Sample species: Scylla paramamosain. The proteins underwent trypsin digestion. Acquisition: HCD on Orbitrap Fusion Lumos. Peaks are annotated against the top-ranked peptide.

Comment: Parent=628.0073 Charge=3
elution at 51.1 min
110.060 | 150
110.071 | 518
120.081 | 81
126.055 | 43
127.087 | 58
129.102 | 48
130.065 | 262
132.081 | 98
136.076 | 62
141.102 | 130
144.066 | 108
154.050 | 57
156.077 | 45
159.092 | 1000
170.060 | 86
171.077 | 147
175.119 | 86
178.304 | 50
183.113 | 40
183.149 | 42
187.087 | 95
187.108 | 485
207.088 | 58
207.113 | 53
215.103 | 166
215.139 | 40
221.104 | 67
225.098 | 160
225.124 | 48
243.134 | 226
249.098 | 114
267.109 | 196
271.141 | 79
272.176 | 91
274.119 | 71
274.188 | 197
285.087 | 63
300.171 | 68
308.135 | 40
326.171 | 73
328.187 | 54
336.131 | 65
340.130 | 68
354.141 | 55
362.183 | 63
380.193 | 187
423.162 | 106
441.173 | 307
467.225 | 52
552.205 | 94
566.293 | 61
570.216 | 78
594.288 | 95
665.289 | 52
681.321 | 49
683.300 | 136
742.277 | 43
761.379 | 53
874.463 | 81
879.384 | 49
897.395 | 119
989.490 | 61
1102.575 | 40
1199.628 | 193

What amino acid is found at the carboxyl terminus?
Arginine, i.e. R.

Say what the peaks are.
159.092 is immonium W | 175.119 is y1 | 271.141 is internal VGN | 272.176 is a2 | 274.188 is y2 | 300.171 is b2 | 326.171 is internal PLD | 761.379 is y6 | 874.463 is y7 | 989.490 is y8 | 1102.575 is y9 | 1199.628 is y10

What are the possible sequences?
1) LWVGNLPLDIKEDDVR	very strong, 99%

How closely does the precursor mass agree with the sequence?
The calculated m/z comes out at 628.0071, for an error of +0.2 ppm.

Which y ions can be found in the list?
y1, y2, y6, y7, y8, y9 and y10.

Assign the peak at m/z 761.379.
The signal at m/z 761.379 corresponds to y6, namely the last 6 residues (KEDDVR), charge 1+.